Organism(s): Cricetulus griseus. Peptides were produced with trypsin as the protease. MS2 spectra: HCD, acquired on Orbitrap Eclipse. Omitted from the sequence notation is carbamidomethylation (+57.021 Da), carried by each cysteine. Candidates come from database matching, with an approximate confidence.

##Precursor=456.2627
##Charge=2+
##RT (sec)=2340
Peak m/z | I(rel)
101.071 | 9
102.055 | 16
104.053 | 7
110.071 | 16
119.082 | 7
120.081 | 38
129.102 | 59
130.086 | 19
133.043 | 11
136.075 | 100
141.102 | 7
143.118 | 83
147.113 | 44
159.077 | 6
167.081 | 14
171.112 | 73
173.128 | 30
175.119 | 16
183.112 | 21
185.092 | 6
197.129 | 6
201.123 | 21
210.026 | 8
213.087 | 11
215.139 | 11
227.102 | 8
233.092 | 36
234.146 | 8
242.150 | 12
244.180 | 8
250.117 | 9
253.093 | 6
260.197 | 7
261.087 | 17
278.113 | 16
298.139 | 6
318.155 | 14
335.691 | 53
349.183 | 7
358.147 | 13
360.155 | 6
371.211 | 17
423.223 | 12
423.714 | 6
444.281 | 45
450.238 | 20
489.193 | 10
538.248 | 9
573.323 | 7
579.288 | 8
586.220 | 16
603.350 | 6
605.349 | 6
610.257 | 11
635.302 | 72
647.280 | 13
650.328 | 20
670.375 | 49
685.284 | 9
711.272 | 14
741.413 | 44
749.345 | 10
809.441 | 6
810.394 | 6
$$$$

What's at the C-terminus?
K (lysine).

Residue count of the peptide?
Number of residues: 9.

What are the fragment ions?
147.113 = y1 +K; 234.146 = y2 +S; 444.281 = y4 +PL; 573.323 = y5 +E; 670.375 = y6 +P; 335.691 = y6++; 741.413 = y7 +A; 371.211 = y7++; 171.112 = b2 +AV; 242.150 = b3 +A; 129.102 = y1-H2O; 130.086 = y1-NH3; 450.238 = b5-H2O; 143.118 = a2; 298.139 = internal APE; 102.055 = immonium E

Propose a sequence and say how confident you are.
AVAPEPLSK
Probability: 0.99
Also possible: none found
Likely also present: YNPDFEK, charge 2, m/z 456.71; its peaks: 278.113 = b2; 423.223 = y3; 538.248 = y4; 635.302 = y5; 749.345 = y6